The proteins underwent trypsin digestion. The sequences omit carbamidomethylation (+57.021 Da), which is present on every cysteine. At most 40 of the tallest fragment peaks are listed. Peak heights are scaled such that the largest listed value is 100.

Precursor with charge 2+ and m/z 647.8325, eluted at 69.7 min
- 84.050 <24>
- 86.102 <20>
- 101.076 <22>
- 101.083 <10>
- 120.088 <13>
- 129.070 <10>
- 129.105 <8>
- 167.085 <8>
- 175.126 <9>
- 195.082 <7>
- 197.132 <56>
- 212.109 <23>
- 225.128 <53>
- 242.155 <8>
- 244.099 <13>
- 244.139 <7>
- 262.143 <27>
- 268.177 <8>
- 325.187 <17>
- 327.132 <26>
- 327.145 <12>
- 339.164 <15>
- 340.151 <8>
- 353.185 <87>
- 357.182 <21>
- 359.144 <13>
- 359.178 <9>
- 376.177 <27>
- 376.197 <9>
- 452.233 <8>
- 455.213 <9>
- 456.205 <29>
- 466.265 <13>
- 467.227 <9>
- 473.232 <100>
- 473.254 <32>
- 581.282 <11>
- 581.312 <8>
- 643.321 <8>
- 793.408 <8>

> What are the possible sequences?
(-17.03)-QIQLDAGIPNDK [99%]

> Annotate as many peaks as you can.
473.232 → y4
353.185 → b3
197.132 → a2
225.128 → b2
456.205 → y4-NH3
262.143 → y2
376.177 → y3
327.132 → int. PND
325.187 → a3
359.144 → y3-NH3
466.265 → b4
581.282 → b5
455.213 → y4-H2O
643.321 → y6
244.139 → y2-H2O

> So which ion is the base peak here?
What appears at m/z 473.232 is y4, namely the last 4 residues (PNDK), charge 1+.

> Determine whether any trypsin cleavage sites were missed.
Count: 0.